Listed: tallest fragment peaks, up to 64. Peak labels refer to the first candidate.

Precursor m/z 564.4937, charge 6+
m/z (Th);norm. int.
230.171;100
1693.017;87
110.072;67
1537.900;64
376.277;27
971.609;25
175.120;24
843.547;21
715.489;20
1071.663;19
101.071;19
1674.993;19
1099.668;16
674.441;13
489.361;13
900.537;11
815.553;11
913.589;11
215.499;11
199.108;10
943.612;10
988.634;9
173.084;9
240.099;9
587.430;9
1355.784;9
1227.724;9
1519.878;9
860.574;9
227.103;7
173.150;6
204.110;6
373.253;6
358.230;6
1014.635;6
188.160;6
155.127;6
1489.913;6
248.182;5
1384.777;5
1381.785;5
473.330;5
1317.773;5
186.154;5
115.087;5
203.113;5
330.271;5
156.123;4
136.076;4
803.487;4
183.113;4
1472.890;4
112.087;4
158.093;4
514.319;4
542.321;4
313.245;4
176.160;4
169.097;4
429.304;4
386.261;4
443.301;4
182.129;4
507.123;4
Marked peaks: 376.277 is y(1), 489.361 is y(2), 674.441 is y(4), 803.487 is y(5), 900.537 is y(6), 587.430 is b(1), 715.489 is b(2), 843.547 is b(3), 971.609 is b(4), 1099.668 is b(5), 1227.724 is b(6), 1355.784 is b(7), 815.553 is a(3), 943.612 is a(4), 101.071 is Imm-Q, 110.072 is Imm-H, 230.171 is whole tag
Match: (tmt)-K(tmt)QQQQQQQGHK(tmt)APAAHPEGQLK(tmt), probability 99%
Molecular formula: C136[13C]16H249N41[15N]4O41; Bond coverage: 12 of 21; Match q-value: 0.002; Measured neutral mass: 3380.919 Da; Order not fixed by the main ion series: Q8-H16, G19-Q20

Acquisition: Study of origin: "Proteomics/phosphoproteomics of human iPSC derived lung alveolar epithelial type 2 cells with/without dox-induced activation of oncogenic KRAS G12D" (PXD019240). The origin of the sample is Homo sapiens. Sample conditions: strain: iPSC line with NKX2-1 GFP and SFTPC tdTomato reporters; material: iPSC-derived alveolar epithelial type 2 cells; genotype: doxycycline-inducible KRAS G12D in AAVS1; extract: whole proteome; tmt mix: doxycycline vs vehicle. Protein digestion was performed with trypsin. Spectrometer: Q Exactive HF-X. Fragment m/z values are singly charged equivalents where a charge could be assigned, and as recorded otherwise.